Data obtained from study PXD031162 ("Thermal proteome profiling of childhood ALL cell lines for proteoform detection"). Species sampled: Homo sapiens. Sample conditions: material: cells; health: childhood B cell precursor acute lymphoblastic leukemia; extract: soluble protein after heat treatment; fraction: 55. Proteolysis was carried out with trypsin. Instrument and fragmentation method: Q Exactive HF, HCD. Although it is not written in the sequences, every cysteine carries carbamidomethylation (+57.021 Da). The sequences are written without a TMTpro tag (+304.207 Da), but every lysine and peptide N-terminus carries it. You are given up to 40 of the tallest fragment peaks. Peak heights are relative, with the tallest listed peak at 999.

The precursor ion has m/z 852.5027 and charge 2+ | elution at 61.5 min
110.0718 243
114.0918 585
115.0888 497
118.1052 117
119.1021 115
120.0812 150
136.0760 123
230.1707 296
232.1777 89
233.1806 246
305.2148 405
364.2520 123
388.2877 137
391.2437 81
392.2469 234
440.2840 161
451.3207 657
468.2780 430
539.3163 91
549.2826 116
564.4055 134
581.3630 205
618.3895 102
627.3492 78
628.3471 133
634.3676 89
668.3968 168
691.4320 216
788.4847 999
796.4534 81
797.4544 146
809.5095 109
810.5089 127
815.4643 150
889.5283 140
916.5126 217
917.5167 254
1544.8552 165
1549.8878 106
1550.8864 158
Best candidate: YLSFTPPE[+14.0157]K
Probability: 0.90
Lower-ranked matches: none in contention
Modifications: methylation on E8
Mass error: +6.9 ppm
Matched intensity: 48%
Bond coverage: 7 of 8
Observed mass: 1702.991 Da
Order taken from the database: P7-E8
Labelled peaks: 120.0812 immonium F | 136.0760 immonium Y | 305.2148 whole tag | 440.2840 a1 | 451.3207 y1 | 468.2780 b1 | 581.3630 b2 | 668.3968 b3 | 691.4320 y3 | 788.4847 y4 | 797.4544 b4-H2O | 815.4643 b4 | 889.5283 y5 | 916.5126 b5